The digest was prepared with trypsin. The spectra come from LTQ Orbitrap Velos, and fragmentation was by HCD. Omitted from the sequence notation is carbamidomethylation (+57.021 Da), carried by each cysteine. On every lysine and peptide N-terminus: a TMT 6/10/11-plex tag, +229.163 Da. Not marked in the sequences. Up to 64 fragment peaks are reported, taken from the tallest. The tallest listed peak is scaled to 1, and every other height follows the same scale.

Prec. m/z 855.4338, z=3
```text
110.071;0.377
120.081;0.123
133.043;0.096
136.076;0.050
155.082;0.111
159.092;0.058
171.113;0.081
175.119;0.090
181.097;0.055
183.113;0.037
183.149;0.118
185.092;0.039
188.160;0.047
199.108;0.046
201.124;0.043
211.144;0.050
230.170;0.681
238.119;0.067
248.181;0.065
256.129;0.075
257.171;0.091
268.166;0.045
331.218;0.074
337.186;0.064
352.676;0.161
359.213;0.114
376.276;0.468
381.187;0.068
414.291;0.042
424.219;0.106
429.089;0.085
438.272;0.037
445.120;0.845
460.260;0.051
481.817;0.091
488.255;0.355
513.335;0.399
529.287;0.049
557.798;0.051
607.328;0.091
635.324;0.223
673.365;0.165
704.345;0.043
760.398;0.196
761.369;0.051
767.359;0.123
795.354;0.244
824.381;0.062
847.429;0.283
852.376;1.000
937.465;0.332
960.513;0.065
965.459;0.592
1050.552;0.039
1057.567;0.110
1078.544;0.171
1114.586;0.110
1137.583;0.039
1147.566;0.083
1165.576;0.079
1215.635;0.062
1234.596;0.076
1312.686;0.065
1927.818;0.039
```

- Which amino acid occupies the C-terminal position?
  Lysine, i.e. K.

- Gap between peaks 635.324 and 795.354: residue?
  Peak-to-peak difference 160.030; matches cysteine (C) with carbamidomethylation, residue mass 160.031.

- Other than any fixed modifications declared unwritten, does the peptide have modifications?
  None to report.

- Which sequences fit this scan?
  1. EEFCGLLSSPTGPLSSCHK 99%

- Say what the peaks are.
  376.276 [y1], 513.335 [y2], 257.171 [y2^2], 673.365 [y3], 337.186 [y3^2], 760.398 [y4], 847.429 [y5], 424.219 [y5^2], 960.513 [y6], 1057.567 [y7], 529.287 [y7^2], 1114.586 [y8], 557.798 [y8^2], 1215.635 [y9], 1312.686 [y10], 359.213 [b1], 488.255 [b2], 635.324 [b3], 795.354 [b4], 852.376 [b5], 965.459 [b6], 1078.544 [b7], 1165.576 [b8], 1147.566 [b8-18], 1234.596 [b9-18], 331.218 [a1], 460.260 [a2], 607.328 [a3], 767.359 [a4], 824.381 [a5], 937.465 [a6], 1050.552 [a7], 1137.583 [a8], 155.082 [int. GP], 171.113 [int. GL], 181.097 [int. PT-18], 183.113 [int. LS-18], 183.149 [int. PL-28], 185.092 [int. SP], 199.108 [int. PT], 201.124 [int. LS], 211.144 [int. PL], 238.119 [int. PTG-18], 256.129 [int. PTG], 268.166 [int. GPL], 110.071 [imm(H)], 120.081 [imm(F)], 133.043 [imm(C(cam))], 230.170 [intact tag]

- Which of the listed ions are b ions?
  b1, b2, b3, b4, b5, b6, b7 and b8.

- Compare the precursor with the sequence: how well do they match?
  Theoretical m/z = 855.4345, thus error = -0.8 ppm.